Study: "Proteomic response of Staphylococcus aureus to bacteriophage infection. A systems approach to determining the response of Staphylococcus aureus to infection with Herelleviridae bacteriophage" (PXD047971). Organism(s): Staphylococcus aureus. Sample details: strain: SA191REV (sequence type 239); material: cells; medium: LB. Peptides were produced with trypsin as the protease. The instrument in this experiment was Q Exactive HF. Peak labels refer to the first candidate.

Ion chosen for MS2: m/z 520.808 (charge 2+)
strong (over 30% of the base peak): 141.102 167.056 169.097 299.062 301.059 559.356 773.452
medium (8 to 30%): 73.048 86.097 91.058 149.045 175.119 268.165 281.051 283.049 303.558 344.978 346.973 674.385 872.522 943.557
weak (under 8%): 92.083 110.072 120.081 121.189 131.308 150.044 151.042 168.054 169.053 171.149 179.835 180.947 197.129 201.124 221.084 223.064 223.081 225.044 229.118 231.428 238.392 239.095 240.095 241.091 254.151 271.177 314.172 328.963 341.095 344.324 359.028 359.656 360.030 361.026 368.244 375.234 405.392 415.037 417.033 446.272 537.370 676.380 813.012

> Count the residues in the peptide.
10 amino acid residues.

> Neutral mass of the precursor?
(m/z − 1.00728) × 2 = 1039.601 Da.

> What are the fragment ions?
m/z 175.119: y1
m/z 375.234: y3
m/z 446.272: y4
m/z 559.356: y5
m/z 674.385: y6
m/z 773.452: y7
m/z 872.522: y8
m/z 943.557: y9
m/z 169.097: b2
m/z 268.165: b3
m/z 271.177: y2-NH3
m/z 141.102: a2
m/z 201.124: int. SL
m/z 229.118: int. DL
m/z 314.172: int. VVD
m/z 86.097: imm(L/I)

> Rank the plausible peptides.
#1 PAVVDLASLR (prob. 0.99)